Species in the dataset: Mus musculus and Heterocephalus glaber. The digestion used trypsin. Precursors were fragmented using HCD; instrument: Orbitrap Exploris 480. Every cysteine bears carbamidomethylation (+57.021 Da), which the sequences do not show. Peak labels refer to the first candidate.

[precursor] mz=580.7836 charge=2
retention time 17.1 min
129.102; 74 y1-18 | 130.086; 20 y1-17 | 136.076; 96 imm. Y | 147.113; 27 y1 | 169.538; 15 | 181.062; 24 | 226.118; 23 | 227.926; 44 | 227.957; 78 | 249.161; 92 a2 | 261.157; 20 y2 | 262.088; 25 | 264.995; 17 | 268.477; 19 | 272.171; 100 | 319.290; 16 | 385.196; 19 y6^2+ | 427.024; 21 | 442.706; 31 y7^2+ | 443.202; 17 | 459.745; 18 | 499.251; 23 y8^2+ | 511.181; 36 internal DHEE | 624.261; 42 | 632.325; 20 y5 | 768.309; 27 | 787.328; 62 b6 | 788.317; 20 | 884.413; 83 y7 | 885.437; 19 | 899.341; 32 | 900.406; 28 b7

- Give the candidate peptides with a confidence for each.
  YIDHEELNK
Posterior probability: 0.99
Alternative assignments: -

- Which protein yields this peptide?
  Heat shock cognate protein HSP 90-beta (GW7_19161, G5BNN8, Heterocephalus glaber), residues 276 to 284; the same sequence is also encoded elsewhere (other genes: 2).

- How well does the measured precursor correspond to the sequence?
  m/z (calc) = 580.7828; error = +1.5 ppm.